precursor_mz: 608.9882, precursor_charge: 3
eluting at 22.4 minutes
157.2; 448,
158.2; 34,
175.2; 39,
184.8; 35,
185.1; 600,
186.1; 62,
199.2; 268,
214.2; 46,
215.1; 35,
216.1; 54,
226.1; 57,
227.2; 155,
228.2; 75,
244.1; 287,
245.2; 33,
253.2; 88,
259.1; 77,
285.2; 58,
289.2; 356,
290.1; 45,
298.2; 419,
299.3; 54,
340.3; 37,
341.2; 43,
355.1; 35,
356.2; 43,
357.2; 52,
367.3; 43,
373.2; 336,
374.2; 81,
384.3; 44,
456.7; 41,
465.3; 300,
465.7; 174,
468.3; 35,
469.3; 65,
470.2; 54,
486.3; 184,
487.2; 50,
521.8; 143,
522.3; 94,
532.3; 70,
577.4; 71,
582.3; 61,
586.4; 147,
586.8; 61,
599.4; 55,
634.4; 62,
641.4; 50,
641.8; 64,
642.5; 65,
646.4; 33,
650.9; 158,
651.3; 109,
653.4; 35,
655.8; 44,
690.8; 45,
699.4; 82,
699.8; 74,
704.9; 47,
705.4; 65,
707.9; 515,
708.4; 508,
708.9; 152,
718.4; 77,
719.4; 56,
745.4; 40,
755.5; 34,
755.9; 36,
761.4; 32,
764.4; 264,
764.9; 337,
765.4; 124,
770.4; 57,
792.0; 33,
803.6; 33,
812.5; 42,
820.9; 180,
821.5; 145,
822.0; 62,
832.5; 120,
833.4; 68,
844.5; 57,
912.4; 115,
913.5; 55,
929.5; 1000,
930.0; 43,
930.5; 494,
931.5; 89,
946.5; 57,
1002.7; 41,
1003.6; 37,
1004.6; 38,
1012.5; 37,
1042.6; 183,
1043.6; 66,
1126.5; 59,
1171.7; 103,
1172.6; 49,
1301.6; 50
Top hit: ALLINEELPNGEKDNR (confidence 99%)
Theoretical neutral mass: 1823.9377 Da | Mass error: +2.8 ppm | Intensity explained: 45% | Cleavages seen: 12 of 15 | Protein's organism: Nitrosopumilus maritimus | Stretches of unproven order: A1-L2, G11-E12, K13-D14
What each peak is:
157.2: a2 or y1-H2O
175.2: y1
185.1: b2
289.2: y2
298.2: b3
465.3: y8++
521.8: y9++
532.3: y4
586.4: y10++
650.9: y11++
707.9: y12++
718.4: y6
764.4: y13++
820.9: y14++
832.5: y7
833.4: y7 iso1
912.4: y8-NH3
913.5: y8-NH3 iso1
929.5: y8
1042.6: y9
1043.6: y9 iso1
1171.7: y10
1172.6: y10 iso1

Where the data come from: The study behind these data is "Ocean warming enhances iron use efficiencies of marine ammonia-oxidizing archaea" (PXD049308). Sample species: Nitrosopumilus maritimus SCM1. Conditions of this sample: strain: SCM1; material: whole cells; medium: trace metal clean medium with 1 mM ammonia. For digestion, trypsin was used. The mass spectrometer was Orbitrap Fusion. The fragment scans are low resolution (about ±0.5 m/z).